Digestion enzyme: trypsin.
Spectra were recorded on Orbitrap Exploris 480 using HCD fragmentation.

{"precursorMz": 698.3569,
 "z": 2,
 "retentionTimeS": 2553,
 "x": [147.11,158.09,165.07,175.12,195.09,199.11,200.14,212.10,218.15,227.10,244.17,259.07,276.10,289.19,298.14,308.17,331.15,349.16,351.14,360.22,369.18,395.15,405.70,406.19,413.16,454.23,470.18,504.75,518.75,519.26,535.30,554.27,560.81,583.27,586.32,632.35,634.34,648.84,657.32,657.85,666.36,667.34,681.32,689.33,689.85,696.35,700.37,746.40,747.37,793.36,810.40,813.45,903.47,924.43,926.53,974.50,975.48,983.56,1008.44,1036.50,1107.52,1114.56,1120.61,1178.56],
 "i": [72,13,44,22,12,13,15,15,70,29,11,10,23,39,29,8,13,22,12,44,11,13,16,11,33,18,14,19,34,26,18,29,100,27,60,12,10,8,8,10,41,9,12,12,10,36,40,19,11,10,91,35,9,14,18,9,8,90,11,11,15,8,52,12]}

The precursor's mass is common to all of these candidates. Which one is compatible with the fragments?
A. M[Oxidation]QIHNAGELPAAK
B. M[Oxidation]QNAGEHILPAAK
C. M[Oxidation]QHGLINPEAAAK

Candidate C.

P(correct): 0.99
Fragment matches: 147.11 y1; 218.15 y2; 289.19 y3; 360.22 y4; 586.32 y6; 700.37 y7; 813.45 y8; 926.53 y9; 983.56 y10; 1120.61 y11; 560.81 y11^2+; 276.10 b2; 413.16 b3; 470.18 b4; 583.27 b5; 696.35 b6; 810.40 b7; 405.70 b7^2+; 454.23 b8^2+; 1036.50 b9; 518.75 b9^2+; 1107.52 b10; 554.27 b10^2+; 1178.56 b11; 200.14 y2-H2O; 212.10 b2-CH4SO; 259.07 b2-NH3; 349.16 b3-CH4SO; 395.15 b3-H2O; 632.35 b6-CH4SO; 746.40 b7-CH4SO; 793.36 b7-NH3; 1114.56 b11-CH4SO; 666.36 parent-CH4SO^2+; 689.85 parent-NH3^2+; 195.09 int(HG); 199.11 int(PE-CO); 227.10 int(PE); 298.14 int(PEA); 308.17 int(HGL); 369.18 int(PEAA)